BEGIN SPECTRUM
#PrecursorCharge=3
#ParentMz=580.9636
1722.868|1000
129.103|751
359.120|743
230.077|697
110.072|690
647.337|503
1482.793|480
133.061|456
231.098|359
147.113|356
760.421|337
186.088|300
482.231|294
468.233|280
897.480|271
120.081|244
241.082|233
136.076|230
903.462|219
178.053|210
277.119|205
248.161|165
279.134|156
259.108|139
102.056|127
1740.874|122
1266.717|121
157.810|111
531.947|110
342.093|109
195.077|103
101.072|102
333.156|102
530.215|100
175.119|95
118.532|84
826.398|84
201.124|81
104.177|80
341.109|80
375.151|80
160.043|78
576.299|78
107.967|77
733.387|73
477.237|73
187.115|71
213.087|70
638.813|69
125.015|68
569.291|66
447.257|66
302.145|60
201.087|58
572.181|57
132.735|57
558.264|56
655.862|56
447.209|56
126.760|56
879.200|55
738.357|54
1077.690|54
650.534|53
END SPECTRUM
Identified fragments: y1 147.113, y2 248.161, y4 447.257, y5 576.299, y6 647.337, y7 760.421, y8 897.480, y11 1266.717, y13 1482.793, y1-H2O 129.103, y13-NH3^2+ 733.387, b2-H2O 241.082, b7-H2O 826.398, b8-H2O^2+ 482.231, b11-H2O^2+ 638.813, b13-H2O^2+ 738.357, a1 102.056, a2 231.098, parent 1740.874, Q immonium 101.072, H immonium 110.072
Best candidate: EESEKQLHLAEAQTK - confident, 99%
Calculated monoisotopic mass: 1739.8690 Da
Error: -0.0 ppm
Taxon: Mus musculus
Observed mass: 1739.869 Da
Stretches of unproven order: S3-E4, K5-L7, A12-Q13

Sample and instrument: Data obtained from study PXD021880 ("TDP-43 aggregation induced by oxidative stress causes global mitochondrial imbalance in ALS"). The sample is from Mus musculus. The digestion used trypsin. The instrument in this experiment was Q Exactive HF. Multiply charged fragments may be listed at their singly charged m/z, since the data were charge-deconvoluted.